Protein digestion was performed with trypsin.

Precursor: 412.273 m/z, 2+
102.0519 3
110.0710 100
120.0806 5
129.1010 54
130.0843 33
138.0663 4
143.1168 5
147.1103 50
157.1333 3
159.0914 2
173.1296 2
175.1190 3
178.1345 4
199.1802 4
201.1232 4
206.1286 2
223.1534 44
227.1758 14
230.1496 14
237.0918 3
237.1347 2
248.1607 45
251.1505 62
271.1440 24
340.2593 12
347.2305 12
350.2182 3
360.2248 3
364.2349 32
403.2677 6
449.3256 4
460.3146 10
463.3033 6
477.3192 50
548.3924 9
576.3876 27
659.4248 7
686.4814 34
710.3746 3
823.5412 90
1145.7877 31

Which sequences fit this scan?
HLILVTK
Probability correct: 99%
Alternatives: n/a

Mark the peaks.
248.1607 -> y(2) | 347.2305 -> y(3) | 460.3146 -> y(4) | 686.4814 -> y(6) | 251.1505 -> b(2) | 364.2349 -> b(3) | 477.3192 -> b(4) | 576.3876 -> b(5) | 129.1010 -> y(1)-H2O | 130.0843 -> y(1)-NH3 | 230.1496 -> y(2)-H2O | 659.4248 -> b(6)-H2O | 223.1534 -> a(2) | 449.3256 -> a(4) | 548.3924 -> a(5) | 403.2677 -> parent-H2O 2+ | 823.5412 -> parent | 173.1296 -> internal VT-CO | 199.1802 -> internal LI-CO | 201.1232 -> internal VT | 227.1758 -> internal LI | 340.2593 -> internal LIL | 110.0710 -> H immonium

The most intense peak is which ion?
At m/z 110.0710 the ion is H immonium, which denotes the immonium ion of histidine.

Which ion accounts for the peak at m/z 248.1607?
The peak at m/z 248.1607 belongs to y(2), i.e. the last 2 residues (TK), charge 1+.